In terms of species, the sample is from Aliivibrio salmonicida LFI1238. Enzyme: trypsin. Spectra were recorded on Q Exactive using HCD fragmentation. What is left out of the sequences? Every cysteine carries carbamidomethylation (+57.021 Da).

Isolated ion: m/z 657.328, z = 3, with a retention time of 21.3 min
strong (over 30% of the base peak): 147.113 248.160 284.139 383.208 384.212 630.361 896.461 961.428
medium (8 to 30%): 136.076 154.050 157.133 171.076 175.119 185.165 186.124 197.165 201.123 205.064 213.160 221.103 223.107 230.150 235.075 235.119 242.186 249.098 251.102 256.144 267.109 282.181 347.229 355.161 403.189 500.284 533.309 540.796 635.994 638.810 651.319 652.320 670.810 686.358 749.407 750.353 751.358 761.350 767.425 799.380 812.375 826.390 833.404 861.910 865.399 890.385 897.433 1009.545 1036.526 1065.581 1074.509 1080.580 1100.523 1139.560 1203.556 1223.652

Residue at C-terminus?
Lysine, symbol K.

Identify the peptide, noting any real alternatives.
KLGM[Oxidation]EEGEAIEHPWVTK
ID confidence: 99%
Other candidates: n/a

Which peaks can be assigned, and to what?
147.113: y1, 201.123: internal-VT, 205.064: internal-GM[Oxidation], 230.150: y2-H2O, 235.119: internal-HP, 242.186: b2, 248.160: y2, 249.098: internal-EH-H2O, 256.144: internal-PW-CO, 267.109: internal-EH, 282.181: b3-NH3, 284.139: internal-PW, 347.229: y3, 383.208: internal-PWV, 384.212: y6(2+), 533.309: y4, 540.796: y9(2+), 630.361: y5, 635.994: prec-CH4SO(3+), 651.319: prec-H2O(3+), 670.810: b12(2+), 749.407: y6-H2O, 761.350: b7, 767.425: y6, 812.375: b14(2+), 826.390: b8-CH4SO, 861.910: b15(2+), 890.385: b8, 896.461: y7, 897.433: b9-CH4SO, 961.428: b9, 1009.545: y8, 1074.509: b10, 1080.580: y9, 1139.560: b11-CH4SO, 1203.556: b11

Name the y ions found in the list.
y1, y2, y3, y4, y5, y6, y7, y8 and y9.

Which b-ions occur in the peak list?
b2, b7, b8, b9, b10, b11, b12, b14 and b15.

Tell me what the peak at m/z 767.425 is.
That's y6 at m/z 767.425, in other words the last 6 residues (HPWVTK), charge 1+.

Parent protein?
Protein translocase subunit SecA (secA, B6ELG8), residues 609 to 625.